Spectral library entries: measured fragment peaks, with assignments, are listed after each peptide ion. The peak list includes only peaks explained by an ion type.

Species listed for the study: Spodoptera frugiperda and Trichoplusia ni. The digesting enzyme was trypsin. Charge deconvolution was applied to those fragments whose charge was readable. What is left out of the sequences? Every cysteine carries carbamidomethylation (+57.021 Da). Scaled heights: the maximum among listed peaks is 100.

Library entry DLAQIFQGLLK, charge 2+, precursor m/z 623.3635
120.081;47 = Imm-F
129.102;38 = y1-H2O+
130.087;25 = y1-NH3+
147.113;47 = y1+
199.180;4 = internal LL-CO
200.103;26 = internal AQ
201.123;100 = a2+
227.174;5 = internal LL
229.118;63 = b2+
242.151;4 = internal QI
242.184;3 = y2-H2O+
260.197;30 = y2+
276.134;5 = internal FQ
282.143;3 = b3-H2O+
299.173;4 = internal QGL
300.155;13 = b3+
333.157;4 = internal FQG
373.283;6 = y3+
410.201;3 = b4-H2O+
430.300;14 = y4+
705.427;30 = y6+
818.508;18 = y7+
946.565;4 = y8+
1017.606;4 = y9+
ID confidence: high, 99%

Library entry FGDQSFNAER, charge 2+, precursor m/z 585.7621
120.081;100 = Imm-F
145.061;3 = internal GD-CO
158.092;3 = y1-NH3+
173.055;3 = internal GD
175.119;23 = y1+
177.102;9 = a2+
205.097;13 = b2+
216.098;2 = internal QS
244.093;5 = internal DQ
287.131;2 = y2-NH3+
301.113;2 = internal GDQ
304.161;4 = y2+
320.123;9 = b3+
375.198;7 = y3+
489.242;12 = y4+
619.285;2 = y5-NH3+
636.309;18 = y5+
723.340;33 = y6+
833.388;5 = y7-H2O+
834.372;13 = y7-NH3+
851.398;13 = y7+
966.425;8 = y8+
1023.446;17 = y9+
ID confidence: high, 99%